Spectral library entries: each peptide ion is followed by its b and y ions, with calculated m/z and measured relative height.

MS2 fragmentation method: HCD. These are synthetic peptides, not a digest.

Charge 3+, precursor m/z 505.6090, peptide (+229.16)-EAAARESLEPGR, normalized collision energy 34
165.100;10 [y3^2],
175.119;160 [y1],
329.193;649 [y3],
359.213;40 [b1],
364.716;140 [b5^2],
429.238;50 [b6^2],
430.250;40 [b2],
458.236;90 [y4],
472.251;20 [y8^2],
472.754;50 [b7^2],
501.287;130 [b3],
507.770;10 [y9^2],
529.296;110 [b8^2],
543.289;20 [y10^2],
571.320;80 [y5],
572.324;100 [b4],
578.807;110 [y11^2],
593.817;999 [b9^2],
642.343;20 [b10^2],
658.352;110 [y6],
670.854;220 [b11^2],
787.394;70 [y7]

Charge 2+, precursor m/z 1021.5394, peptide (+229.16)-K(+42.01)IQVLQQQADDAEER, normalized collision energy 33
175.119;400 [y1],
304.162;440 [y2],
400.276;999 [b1],
433.204;40 [y3],
504.241;729 [y4],
513.360;430 [b2],
619.268;410 [y5],
641.418;440 [b3],
734.295;60 [y6],
740.487;320 [b4],
805.332;60 [y7],
853.571;180 [b5],
933.391;40 [y8],
981.629;100 [b6],
1061.449;50 [y9],
1109.688;50 [b7],
1189.508;60 [y10],
1237.747;20 [b8],
1302.592;70 [y11],
1401.661;30 [y12],
1423.811;20 [b10],
1529.719;30 [y13],
1538.838;20 [b11],
1642.803;20 [y14]

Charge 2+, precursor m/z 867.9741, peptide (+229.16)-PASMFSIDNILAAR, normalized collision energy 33
175.119;428 [y1],
398.260;285 [b2],
485.292;285 [b3],
616.333;285 [b4],
657.404;999 [y6],
763.401;285 [b5],
850.433;285 [b6],
972.547;143 [y9],
1078.544;571 [b8],
1119.616;285 [y10],
1192.587;143 [b9],
1337.688;143 [y12]

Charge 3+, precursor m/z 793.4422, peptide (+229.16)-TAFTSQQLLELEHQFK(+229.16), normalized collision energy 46
331.218;370 [b1],
376.276;639 [y1],
394.734;40 [y4^2],
402.255;779 [b2],
523.344;759 [y2],
549.323;999 [b3],
650.371;839 [b4],
651.403;500 [y3],
737.403;470 [b5],
788.462;150 [y4],
864.462;30 [b13^2],
865.462;420 [b6],
917.504;50 [y5],
993.520;370 [b7],
1030.588;30 [y6],
1106.604;100 [b8],
1159.631;20 [y7],
1219.688;30 [b9],
1348.731;20 [b10]

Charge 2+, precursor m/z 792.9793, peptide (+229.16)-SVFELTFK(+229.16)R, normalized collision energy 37
175.119;999 [y1],
317.202;749 [b1],
416.271;624 [b2],
447.292;125 [y5^2],
563.339;500 [b3],
692.382;749 [b4],
705.924;375 [b8^2],
780.493;250 [y4],
805.466;375 [b5],
893.577;624 [y5],
906.513;375 [b6],
1022.620;375 [y6],
1169.688;999 [y7],
1268.756;500 [y8],
1410.840;874 [b8]

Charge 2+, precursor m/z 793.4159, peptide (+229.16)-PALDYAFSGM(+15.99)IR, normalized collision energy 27
175.119;260 [y1],
288.203;60 [y2],
398.260;210 [b2],
511.344;260 [b3],
579.292;50 [y5],
626.371;999 [b4],
726.360;80 [y6],
789.434;150 [b5],
797.397;80 [y7],
860.472;160 [b6],
960.461;440 [y8],
1007.540;120 [b7],
1075.488;120 [y9],
1094.572;50 [b8],
1151.593;50 [b9],
1188.572;80 [y10],
1298.629;80 [b10],
1411.713;50 [b11]

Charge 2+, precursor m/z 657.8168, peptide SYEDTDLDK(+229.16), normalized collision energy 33
251.103;559 [b2],
376.276;839 [y1],
380.145;120 [b3],
491.303;999 [y2],
495.172;90 [b4],
596.220;60 [b5],
604.387;599 [y3],
711.247;50 [b6],
719.414;500 [y4],
820.461;390 [y5],
935.488;440 [y6],
1064.531;300 [y7]

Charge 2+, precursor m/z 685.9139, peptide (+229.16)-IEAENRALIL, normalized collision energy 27
245.186;80 [y2],
343.254;270 [b1],
471.764;200 [b6^2],
472.297;190 [b2],
507.283;60 [b7^2],
543.334;50 [b3],
563.825;290 [b8^2],
620.367;999 [b9^2],
672.377;410 [b4],
699.451;370 [y6],
828.494;20 [y7],
899.531;130 [y8],
1028.573;180 [y9],
1126.642;30 [b8]

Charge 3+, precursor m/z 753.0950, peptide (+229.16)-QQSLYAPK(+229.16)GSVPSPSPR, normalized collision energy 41
175.119;260 [y1],
272.172;310 [y2],
358.229;999 [b1],
456.257;360 [y4],
486.287;589 [b2],
573.319;829 [b3],
640.341;889 [y6],
669.391;899 [y11^2],
686.403;999 [b4],
687.911;120 [b8^2],
704.909;270 [y12^2],
716.422;120 [b9^2],
739.410;180 [y7],
759.938;619 [b10^2],
809.472;320 [b11^2],
826.442;110 [y8],
849.467;809 [b5],
883.463;330 [y9],
886.499;110 [y15^2],
901.514;140 [b13^2],
920.504;509 [b6],
950.528;120 [y16^2],
1337.774;310 [y11],
1408.811;90 [y12]

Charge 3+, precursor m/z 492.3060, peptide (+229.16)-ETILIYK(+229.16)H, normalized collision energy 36
156.077;490 [y1],
257.171;70 [y2^2],
338.703;90 [y3^2],
359.213;120 [b1],
395.245;30 [y4^2],
460.260;519 [b2],
513.335;370 [y2],
573.345;999 [b3],
660.421;200 [b7^2],
676.398;410 [y3],
686.429;949 [b4],
789.482;150 [y4],
799.513;240 [b5],
902.566;30 [y5],
962.576;50 [b6]